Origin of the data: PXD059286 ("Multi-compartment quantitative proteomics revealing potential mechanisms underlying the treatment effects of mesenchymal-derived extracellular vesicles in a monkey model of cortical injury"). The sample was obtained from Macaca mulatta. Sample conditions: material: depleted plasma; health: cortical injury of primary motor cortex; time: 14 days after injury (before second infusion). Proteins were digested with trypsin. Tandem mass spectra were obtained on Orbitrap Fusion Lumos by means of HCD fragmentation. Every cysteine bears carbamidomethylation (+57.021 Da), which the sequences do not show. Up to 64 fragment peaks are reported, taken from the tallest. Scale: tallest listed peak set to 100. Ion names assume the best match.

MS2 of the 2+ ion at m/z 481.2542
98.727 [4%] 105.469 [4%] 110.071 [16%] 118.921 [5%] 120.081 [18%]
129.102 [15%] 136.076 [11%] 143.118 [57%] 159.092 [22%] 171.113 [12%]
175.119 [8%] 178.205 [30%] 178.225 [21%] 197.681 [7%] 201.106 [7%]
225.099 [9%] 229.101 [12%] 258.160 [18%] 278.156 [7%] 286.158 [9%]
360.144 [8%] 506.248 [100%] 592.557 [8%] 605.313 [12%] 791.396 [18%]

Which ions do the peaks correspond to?
129.102: y1-H2O; 143.118: a2; 159.092: immonium W; 171.113: b2; 201.106: int. PM-CO; 229.101: int. PM; 258.160: int. VW-CO; 278.156: y2; 286.158: int. VW; 360.144: int. PMM; 506.248: y4; 605.313: y5; 791.396: y6

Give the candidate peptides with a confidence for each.
AVWVPMMK
Match confidence: 99%
Not ruled out: -

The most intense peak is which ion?
The ion y4 gives the peak at m/z 506.248; it corresponds to the last 4 residues (PMMK), charge 1+.

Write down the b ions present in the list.
b2.

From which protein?
Serpin domain-containing protein (EGK_18507, G7MW31), residues 218 to 225; number of other genes with the same peptide: 1.

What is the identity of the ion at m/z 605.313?
m/z 605.313 is labelled y5, which refers to the last 5 residues (VPMMK), charge 1+.